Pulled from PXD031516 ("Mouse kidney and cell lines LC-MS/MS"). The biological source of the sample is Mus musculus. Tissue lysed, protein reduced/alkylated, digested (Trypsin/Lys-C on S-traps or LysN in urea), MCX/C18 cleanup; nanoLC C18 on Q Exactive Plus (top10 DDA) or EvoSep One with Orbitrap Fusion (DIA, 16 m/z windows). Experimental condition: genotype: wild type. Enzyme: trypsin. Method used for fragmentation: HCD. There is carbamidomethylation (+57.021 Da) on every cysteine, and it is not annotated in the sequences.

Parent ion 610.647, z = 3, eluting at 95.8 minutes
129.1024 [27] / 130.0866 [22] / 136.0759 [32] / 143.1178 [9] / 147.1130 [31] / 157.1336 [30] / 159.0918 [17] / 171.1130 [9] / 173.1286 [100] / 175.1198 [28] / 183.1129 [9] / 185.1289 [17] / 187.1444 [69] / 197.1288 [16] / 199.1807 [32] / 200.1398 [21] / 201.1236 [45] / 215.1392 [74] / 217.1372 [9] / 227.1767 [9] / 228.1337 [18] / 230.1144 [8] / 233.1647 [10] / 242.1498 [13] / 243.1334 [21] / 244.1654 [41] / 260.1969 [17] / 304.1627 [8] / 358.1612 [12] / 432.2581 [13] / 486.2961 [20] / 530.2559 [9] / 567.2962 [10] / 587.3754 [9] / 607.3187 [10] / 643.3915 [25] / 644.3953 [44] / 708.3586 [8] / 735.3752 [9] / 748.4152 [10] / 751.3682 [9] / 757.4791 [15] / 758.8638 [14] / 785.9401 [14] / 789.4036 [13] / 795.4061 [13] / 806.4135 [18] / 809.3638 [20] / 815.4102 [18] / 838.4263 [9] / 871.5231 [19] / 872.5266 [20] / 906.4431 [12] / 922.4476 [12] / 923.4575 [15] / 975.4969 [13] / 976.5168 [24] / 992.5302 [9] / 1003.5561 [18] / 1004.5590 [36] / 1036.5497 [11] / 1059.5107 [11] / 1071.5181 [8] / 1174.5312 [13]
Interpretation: SILTQIDHIMMDKER, secure, 99%
Mods: none
Elemental formula: C77H132N22O25S2
Calculated monoisotopic mass: 1828.9175 Da
Intensity explained: 26%
Bonds covered: 9 of 14
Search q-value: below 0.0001
From protein: Protein AATF (Aatf, Q9JKX4)
Position in protein: 357-371
Species: Mus musculus
Observed mass: 1828.919 Da
Ion assignments: 175.12: y1, 304.16: y2, 432.26: y3, 809.36: y6, 922.45: y7, 1059.51: y8, 530.26: y8(2+), 1174.53: y9, 758.86: y12(2+), 815.41: y13(2+), 201.12: b2, 806.41: y13-H2O(2+), 183.11: b2-H2O, 1003.56: b9-H2O, 173.13: a2